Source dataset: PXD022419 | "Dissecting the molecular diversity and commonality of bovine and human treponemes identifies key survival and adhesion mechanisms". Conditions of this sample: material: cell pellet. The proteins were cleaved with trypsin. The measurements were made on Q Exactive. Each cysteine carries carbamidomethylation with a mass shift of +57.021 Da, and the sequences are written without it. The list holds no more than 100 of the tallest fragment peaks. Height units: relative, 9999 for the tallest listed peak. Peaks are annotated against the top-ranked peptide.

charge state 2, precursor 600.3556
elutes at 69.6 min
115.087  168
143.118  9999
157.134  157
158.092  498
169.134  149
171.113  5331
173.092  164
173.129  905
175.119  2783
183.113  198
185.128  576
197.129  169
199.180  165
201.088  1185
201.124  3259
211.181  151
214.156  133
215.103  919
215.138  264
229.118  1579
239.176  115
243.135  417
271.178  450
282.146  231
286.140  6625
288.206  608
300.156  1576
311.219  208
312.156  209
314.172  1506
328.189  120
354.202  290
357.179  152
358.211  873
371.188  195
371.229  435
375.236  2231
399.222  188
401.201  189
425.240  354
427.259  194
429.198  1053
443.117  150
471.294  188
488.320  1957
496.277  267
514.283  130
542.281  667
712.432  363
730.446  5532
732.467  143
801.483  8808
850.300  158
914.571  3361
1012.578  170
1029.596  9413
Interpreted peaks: 175.119 is y1+ +R | 288.206 is y2+ +I | 375.236 is y3+ +S | 488.320 is y4+ +I | 730.446 is y6+ +EL | 801.483 is y7+ +A | 914.571 is y8+ +L | 1029.596 is y9+ +D | 171.113 is b2+ +AV | 286.140 is b3+ +D | 399.222 is b4+ +L | 158.092 is y1-NH3+ | 271.178 is y2-NH3+ | 358.211 is y3-NH3+ | 471.294 is y4-NH3+ | 712.432 is y6-H2O+ | 1012.578 is y9-NH3+ | 143.118 is a2+ | 371.229 is a4+ | 157.134 is int LA-CO | 173.092 is int AE-CO | 173.129 is int IS-CO | 183.113 is int IS-H2O | 185.128 is int LA | 201.088 is int AE | 201.124 is int IS | 215.103 is int VD | 215.138 is int EL-CO | 229.118 is int DL | 243.135 is int EL | 300.156 is int DLA | 314.172 is int LAE | 328.189 is int VDL | 427.259 is int LAEL | 429.198 is int DLAE
Putative peptide: AVDLAELISIR - 99%
Calculated monoisotopic mass: 1198.6921 Da
Matched intensity: 94%
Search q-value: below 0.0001
Order not fixed by the main ion series: A1-V2, E6-L7